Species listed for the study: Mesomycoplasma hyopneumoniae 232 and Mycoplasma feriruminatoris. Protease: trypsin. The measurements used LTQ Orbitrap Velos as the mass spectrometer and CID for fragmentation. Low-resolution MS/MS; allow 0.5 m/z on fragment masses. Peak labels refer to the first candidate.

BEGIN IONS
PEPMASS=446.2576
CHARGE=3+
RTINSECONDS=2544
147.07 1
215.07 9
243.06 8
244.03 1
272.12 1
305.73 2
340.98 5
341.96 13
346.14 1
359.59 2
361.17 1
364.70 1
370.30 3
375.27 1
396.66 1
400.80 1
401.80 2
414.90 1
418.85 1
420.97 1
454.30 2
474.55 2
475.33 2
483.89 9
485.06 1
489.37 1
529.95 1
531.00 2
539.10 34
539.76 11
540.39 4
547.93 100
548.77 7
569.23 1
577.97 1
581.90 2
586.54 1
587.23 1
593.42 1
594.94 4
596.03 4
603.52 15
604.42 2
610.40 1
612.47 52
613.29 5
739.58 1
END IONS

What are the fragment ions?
{"y6(2+)": 370.30, "y8(2+) +NL": 483.89, "y9(2+) +Q": 547.93, "y10(2+) +E": 612.47, "b9(2+)": 539.76, "y10-H2O(2+)": 603.52, "a2": 215.07}

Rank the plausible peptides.
1. LEQNLERPPLK, probability 0.99

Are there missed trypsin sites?
Zero missed sites.